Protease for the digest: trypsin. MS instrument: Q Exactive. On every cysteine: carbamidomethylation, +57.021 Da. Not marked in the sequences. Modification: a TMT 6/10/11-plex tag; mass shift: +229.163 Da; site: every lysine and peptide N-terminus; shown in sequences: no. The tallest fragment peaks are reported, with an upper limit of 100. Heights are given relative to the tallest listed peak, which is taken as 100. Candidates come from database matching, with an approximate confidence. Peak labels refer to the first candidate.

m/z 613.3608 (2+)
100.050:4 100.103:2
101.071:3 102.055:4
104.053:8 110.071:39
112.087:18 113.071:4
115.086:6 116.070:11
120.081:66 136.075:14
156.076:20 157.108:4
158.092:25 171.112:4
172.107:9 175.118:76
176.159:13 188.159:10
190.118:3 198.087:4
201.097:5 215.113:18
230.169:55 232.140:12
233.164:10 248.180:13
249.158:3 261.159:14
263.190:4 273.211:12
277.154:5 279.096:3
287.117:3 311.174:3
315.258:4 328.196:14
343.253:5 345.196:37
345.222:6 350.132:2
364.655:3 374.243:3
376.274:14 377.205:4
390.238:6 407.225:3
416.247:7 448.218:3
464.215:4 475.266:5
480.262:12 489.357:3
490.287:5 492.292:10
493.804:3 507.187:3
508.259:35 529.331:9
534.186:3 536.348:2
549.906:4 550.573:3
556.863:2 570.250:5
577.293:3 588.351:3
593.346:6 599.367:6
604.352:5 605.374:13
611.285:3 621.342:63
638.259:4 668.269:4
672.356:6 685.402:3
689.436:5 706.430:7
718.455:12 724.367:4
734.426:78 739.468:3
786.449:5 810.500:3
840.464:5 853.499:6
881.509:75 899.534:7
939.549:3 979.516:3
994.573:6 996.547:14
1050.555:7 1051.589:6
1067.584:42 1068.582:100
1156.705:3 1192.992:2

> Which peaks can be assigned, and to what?
734.426 → b4
175.118 → y1
120.081 → imm F
621.342 → b3
230.169 → tag ion
345.196 → b1
508.259 → b2
158.092 → y1-NH3
112.087 → imm R-NH3
215.113 → y2-NH3
328.196 → y3-NH3
261.159 → internal LF
136.075 → imm Y
605.374 → y5
480.262 → a2
718.455 → y6
232.140 → y2
233.164 → internal LF-CO
492.292 → y4
706.430 → a4
1051.589 → b7
345.222 → y3
994.573 → b6
593.346 → a3
390.238 → internal YIL
277.154 → internal YI
604.352 → p-H2O²⁺
475.266 → y4-NH3
157.108 → y1-H2O
171.112 → internal LG
374.243 → internal ILF
588.351 → y5-NH3
249.158 → internal YI-CO

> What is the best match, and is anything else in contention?
DYILFLGR
Confidence: 0.99

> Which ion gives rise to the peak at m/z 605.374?
The ion y5 gives the peak at m/z 605.374; it corresponds to the last 5 residues (LFLGR), charge 1+.

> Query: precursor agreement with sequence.
Calculated m/z 613.3608 implies an error of +0.1 ppm.